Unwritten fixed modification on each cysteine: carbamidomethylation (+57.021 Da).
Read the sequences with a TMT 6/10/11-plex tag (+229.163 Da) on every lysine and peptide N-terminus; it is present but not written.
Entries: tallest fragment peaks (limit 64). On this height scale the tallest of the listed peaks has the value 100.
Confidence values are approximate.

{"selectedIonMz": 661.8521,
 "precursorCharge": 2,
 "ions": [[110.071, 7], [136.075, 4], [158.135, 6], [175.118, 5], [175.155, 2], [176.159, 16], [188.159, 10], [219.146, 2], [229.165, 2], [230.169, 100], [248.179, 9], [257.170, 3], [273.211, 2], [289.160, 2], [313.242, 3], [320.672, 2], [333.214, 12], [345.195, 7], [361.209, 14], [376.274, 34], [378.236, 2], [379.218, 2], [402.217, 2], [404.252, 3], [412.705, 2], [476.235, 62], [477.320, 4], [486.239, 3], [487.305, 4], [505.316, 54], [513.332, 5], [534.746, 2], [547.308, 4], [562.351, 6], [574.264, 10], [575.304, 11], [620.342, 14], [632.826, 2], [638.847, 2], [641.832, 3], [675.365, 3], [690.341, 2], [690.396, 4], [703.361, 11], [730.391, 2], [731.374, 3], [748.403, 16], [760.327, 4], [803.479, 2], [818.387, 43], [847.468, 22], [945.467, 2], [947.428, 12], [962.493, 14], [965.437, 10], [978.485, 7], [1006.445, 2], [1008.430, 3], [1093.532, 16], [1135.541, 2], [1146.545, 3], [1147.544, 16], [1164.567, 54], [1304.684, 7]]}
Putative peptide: MDVQDEK
Match probability: 99%
Modified residues: only the fixed ones; Formula: C50[13C]8H97N11[15N]2O19S; Explained intensity: 63%; Backbone bonds with an ion: 6 of 6; Source protein: Spectrin beta chain (NEMVEDRAFT_v1g165235, A7S1C0); Protein's organism: Nematostella vectensis
Fragment assignments: y1+ (376.274), y2+ (505.316), y3+ (620.342), y4+ (748.403), y5+ (847.468), y6+ (962.493), b1+ (361.209), b2+ (476.235), b3+ (575.304), b4+ (703.361), b5+ (818.387), b6+ (947.428), y2-H2O+ (487.305), y4-H2O+ (730.391), y4-NH3+ (731.374), y6-NH3+ (945.467), a1+ (333.214), a3+ (547.308), a4+ (675.365), tag ion (230.169)

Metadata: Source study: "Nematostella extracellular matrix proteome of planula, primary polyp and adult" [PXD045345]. Taxon: Nematostella vectensis. The proteins had been digested by trypsin. Data acquired on Q Exactive.